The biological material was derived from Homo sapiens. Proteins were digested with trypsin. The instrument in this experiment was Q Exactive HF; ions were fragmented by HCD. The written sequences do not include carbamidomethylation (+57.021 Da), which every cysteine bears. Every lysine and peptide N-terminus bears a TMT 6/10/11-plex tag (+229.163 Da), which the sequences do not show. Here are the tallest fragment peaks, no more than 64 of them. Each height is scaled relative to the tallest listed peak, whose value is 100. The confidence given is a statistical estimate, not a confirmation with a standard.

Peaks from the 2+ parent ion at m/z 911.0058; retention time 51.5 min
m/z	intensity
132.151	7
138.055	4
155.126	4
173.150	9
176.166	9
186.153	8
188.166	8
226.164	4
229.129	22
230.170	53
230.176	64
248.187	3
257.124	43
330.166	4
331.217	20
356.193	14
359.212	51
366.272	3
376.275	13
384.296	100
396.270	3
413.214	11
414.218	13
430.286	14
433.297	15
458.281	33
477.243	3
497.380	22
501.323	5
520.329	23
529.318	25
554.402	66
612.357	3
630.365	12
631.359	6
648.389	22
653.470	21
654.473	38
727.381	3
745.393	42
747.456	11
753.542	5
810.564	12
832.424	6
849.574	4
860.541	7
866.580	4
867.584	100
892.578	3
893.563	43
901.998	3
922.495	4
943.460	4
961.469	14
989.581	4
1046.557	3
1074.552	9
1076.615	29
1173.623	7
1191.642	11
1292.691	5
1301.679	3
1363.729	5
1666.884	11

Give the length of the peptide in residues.
Number of residues: 13.

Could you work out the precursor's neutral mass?
Multiplying (m/z − 1.00728) by 2 gives a neutral mass of 1819.997 Da.

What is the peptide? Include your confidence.
EVATN(deam)SELVQSGK
Probability: 99%
Lower-ranked matches: none in contention

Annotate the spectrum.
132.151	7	none
138.055	4	none
155.126	4	none
173.150	9	none
176.166	9	none
186.153	8	none
188.166	8	none
226.164	4	none
229.129	22	none
230.170	53	cleaved tag
230.176	64	none
248.187	3	none
257.124	43	none
330.166	4	internal-SEL
331.217	20	a1
356.193	14	none
359.212	51	b1
366.272	3	none
376.275	13	y1
384.296	100	none
396.270	3	none
413.214	11	none
414.218	13	none
430.286	14	a2
433.297	15	y2
458.281	33	b2
477.243	3	none
497.380	22	none
501.323	5	a3
520.329	23	y3
529.318	25	b3
554.402	66	none
612.357	3	b4-H2O
630.365	12	b4
631.359	6	y4-NH3
648.389	22	y4
653.470	21	none
654.473	38	none
727.381	3	b5-H2O
745.393	42	b5
747.456	11	y5
753.542	5	none
810.564	12	none
832.424	6	b6
849.574	4	none
860.541	7	y6
866.580	4	none
867.584	100	none
892.578	3	none
893.563	43	none
901.998	3	precursor-H2O++
922.495	4	none
943.460	4	b7-H2O
961.469	14	b7
989.581	4	y7
1046.557	3	a8
1074.552	9	b8
1076.615	29	y8
1173.623	7	b9
1191.642	11	y9
1292.691	5	y10
1301.679	3	b10
1363.729	5	y11
1666.884	11	none